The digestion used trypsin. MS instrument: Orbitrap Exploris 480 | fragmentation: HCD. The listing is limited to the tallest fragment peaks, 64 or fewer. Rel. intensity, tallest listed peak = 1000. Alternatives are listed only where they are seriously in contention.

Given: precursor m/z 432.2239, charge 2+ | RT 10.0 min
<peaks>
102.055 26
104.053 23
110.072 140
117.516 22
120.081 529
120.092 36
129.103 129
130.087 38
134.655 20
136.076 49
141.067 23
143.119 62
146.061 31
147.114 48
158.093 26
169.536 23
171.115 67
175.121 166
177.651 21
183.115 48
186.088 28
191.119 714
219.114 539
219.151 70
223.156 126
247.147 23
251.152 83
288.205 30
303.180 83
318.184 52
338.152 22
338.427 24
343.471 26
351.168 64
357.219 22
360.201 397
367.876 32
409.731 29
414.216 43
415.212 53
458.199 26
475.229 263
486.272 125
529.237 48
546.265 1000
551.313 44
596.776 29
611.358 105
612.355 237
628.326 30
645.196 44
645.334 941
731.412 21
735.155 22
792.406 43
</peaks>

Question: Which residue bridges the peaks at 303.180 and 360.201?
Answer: For a gap of 57.021, the match is glycine (G), with residue mass 57.021.

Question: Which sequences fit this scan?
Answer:
1. AFVADGQR (high, 99%)

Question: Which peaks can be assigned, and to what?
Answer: 120.081 is immonium F, 143.119 is int VA-28, 158.093 is y(1)-17, 171.115 is int VA, 175.121 is y(1), 186.088 is int GQ, 191.119 is a(2), 219.114 is b(2), 219.151 is int FV-28, 247.147 is int FV, 303.180 is y(2), 318.184 is b(3), 360.201 is y(3), 458.199 is y(4)-17, 475.229 is y(4), 529.237 is y(5)-17, 546.265 is y(5), 645.334 is y(6), 792.406 is y(7)